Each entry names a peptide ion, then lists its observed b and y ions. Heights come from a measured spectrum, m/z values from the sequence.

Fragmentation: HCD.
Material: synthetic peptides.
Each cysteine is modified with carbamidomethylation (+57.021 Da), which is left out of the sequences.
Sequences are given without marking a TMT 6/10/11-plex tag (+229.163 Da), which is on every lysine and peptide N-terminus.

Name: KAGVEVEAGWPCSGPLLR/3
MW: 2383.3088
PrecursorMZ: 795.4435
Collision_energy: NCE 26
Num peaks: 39
175.119 6 y1
288.203 2 y2
294.218 2 b1²⁺
329.736 2 b2²⁺
358.247 1 b3²⁺
407.781 7 b4²⁺
450.242 48 y8²⁺
472.302 24 b5²⁺
498.340 2 y4
521.837 22 b6²⁺
543.282 10 y9²⁺
555.361 4 y5
586.358 51 b7²⁺
607.311 1 y11²⁺
621.877 47 b8²⁺
642.393 7 y6
650.387 86 b9²⁺
743.427 79 b10²⁺
791.953 2 b11²⁺
802.424 7 y7
814.555 2 b4
871.969 2 b12²⁺
899.477 100 y8
915.485 3 b13²⁺
943.598 3 b5
943.995 4 b14²⁺
1042.666 3 b6
1049.064 3 b16²⁺
1085.556 8 y9
1105.606 4 b17²⁺
1142.578 18 y10
1171.709 5 b7
1213.615 12 y11
1242.746 3 b8
1299.767 9 b9
1342.657 6 y12
1441.726 3 y13
1485.847 9 b10
1570.768 2 y14

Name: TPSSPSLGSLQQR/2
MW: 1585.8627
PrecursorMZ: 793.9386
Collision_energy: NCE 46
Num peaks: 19
175.119 100 y1
303.178 14 y2
331.218 88 b1
431.236 8 y3
515.303 25 b3
544.320 12 y4
602.335 43 b4
631.352 7 y5
688.374 23 y6
786.419 27 b6
801.458 13 y7
888.490 13 y8
899.504 7 b7
956.525 8 b8
985.543 29 y9
1043.557 8 b9
1072.575 10 y10
1159.607 8 y11
1256.659 24 y12

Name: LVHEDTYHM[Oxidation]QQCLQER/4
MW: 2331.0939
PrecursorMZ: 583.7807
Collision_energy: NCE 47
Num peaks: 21
175.119 34 y1
290.194 32 b3²⁺
304.162 10 y2
343.254 94 b1
354.716 19 b4²⁺
408.879 2 b8³⁺
412.229 57 b5²⁺
432.220 15 y3
442.323 100 b2
462.753 21 b6²⁺
544.285 3 b7²⁺
545.304 12 y4
579.382 15 b3
612.814 3 b8²⁺
705.335 12 y5
708.424 3 b4
823.451 7 b5
833.393 6 y6
924.499 4 b6
961.452 5 y7
1087.562 3 b7

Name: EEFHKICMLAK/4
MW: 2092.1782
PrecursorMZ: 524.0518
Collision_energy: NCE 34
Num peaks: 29
224.160 2 y2²⁺
280.702 2 y3²⁺
359.213 3 b1
376.276 47 y1
377.218 82 b5³⁺
386.695 32 b4²⁺
414.913 39 b6³⁺
426.238 2 y5²⁺
447.313 100 y2
468.257 83 b7³⁺
482.780 1 y6²⁺
486.961 5 y8³⁺
488.255 22 b2
511.937 42 b8³⁺
535.984 9 y9³⁺
549.631 14 b9³⁺
560.397 45 y3
565.324 33 b5²⁺
573.310 3 b10³⁺
621.866 16 b6²⁺
635.324 28 b3
661.409 24 y7²⁺
691.437 27 y4
701.881 14 b7²⁺
729.938 3 y8²⁺
767.402 14 b8²⁺
823.944 2 b9²⁺
851.468 22 y5
964.552 6 y6

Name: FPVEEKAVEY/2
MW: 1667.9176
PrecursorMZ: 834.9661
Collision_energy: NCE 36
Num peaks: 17
182.081 1 y1
377.239 91 b1
474.291 6 b2
573.360 9 b3
594.855 20 b6²⁺
630.374 31 b7²⁺
646.850 2 y9²⁺
679.908 28 b8²⁺
702.402 14 b4
744.429 30 b9²⁺
831.445 14 b5
838.487 21 y5
967.530 18 y6
1096.572 17 y7
1195.641 8 y8
1259.740 2 b7
1292.694 100 y9